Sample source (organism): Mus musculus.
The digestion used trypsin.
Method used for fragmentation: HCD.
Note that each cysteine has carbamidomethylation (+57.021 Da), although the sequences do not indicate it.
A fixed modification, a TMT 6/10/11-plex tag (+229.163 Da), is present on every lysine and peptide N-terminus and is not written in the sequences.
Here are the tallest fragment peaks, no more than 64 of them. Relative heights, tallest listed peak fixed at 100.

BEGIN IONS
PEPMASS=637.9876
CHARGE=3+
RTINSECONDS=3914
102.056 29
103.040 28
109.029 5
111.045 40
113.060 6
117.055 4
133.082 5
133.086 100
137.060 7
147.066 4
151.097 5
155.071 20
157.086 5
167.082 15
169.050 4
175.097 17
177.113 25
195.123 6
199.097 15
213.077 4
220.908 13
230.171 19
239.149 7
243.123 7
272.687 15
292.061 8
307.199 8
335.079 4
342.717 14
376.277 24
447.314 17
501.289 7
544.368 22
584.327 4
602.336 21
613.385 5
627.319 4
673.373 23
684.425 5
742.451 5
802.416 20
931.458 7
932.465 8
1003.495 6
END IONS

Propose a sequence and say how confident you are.
1. GDVTAEEAAGAS(ph)PAK: 99%

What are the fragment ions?
102.056	imm E
376.277	y1
673.373	b5
544.368	y3
602.336	b4
802.416	b6
230.171	intact tag
447.314	y2
272.687	y3++
342.717	y5-H3PO4++
932.465	b7 isotope
307.199	y4-H3PO4++
501.289	b3
931.458	b7
613.385	y4-H3PO4
684.425	y5-H3PO4
584.327	b4-H2O

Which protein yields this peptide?
MARCKS-related protein (Marcksl1, P28667), residues 11 to 25.

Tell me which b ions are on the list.
b3, b4, b5, b6 and b7.

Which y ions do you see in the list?
y1, y2 and y3.